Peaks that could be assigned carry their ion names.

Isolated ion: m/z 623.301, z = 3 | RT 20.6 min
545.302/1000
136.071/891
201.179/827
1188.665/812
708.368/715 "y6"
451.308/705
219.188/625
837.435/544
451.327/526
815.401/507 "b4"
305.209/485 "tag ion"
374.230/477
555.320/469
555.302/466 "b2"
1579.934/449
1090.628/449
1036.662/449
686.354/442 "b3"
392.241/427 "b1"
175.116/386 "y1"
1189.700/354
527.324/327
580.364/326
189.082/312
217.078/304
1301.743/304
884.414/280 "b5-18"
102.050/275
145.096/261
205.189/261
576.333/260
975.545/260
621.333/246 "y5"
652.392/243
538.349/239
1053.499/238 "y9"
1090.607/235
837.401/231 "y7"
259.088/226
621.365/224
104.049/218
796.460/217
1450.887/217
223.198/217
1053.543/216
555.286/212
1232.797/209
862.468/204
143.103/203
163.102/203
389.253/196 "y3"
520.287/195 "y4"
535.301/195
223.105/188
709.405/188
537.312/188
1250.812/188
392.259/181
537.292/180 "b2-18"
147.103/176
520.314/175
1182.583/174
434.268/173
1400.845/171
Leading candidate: (+304.21)-SYMESEESTMLTR (0.99)
Elemental formula: C70[13C]7H126N19[15N]O29S2 | Explained intensity: 23% | Residues whose order the peaks leave open: S5-E6, L11-T12

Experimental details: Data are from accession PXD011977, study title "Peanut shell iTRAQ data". Organism of origin: Arachis hypogaea. Sample details: run type: fraction series; material: shell; extract: high-pH reversed-phase peptide fraction; itraq channels: mixed treatment conditions. Proteolysis was carried out with trypsin. MS used: TripleTOF 5600.